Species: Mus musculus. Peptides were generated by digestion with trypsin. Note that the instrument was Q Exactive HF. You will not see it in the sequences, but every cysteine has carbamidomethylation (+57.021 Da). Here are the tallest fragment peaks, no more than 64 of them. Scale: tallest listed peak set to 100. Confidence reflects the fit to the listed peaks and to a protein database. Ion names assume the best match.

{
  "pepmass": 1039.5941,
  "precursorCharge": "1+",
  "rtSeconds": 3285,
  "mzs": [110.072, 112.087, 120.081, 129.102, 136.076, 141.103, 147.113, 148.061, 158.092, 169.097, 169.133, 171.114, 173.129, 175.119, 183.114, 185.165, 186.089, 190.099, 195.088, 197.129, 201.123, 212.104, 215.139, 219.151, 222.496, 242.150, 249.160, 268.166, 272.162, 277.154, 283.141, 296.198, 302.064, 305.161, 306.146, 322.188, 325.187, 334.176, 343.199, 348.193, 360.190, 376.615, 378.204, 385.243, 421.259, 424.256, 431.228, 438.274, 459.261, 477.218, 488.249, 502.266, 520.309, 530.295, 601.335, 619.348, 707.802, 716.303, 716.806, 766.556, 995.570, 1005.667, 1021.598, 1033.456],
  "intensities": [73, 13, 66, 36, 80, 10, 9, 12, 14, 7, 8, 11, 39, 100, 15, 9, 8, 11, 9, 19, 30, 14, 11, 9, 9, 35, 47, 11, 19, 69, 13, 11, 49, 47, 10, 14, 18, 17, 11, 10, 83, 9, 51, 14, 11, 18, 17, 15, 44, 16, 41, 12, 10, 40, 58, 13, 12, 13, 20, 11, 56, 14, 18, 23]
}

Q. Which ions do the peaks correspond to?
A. 175.119 y1, 322.188 y2, 421.259 y3, 277.154 b2, 378.204 b3, 619.348 b6, 459.261 b4-18, 530.295 b5-18, 601.335 b6-18, 249.160 a2, 242.150 internal-VAA, 272.162 internal-TVA, 343.199 internal-TVAA, 385.243 internal-LTVA, 112.087 R-17 immonium, 120.081 F immonium, 136.076 Y immonium

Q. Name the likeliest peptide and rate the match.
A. YLTVAAVFR
ID confidence: confident, 98%

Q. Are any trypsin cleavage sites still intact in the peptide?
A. No.

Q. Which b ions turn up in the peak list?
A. b2, b3 and b6.

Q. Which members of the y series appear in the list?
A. y1, y2 and y3.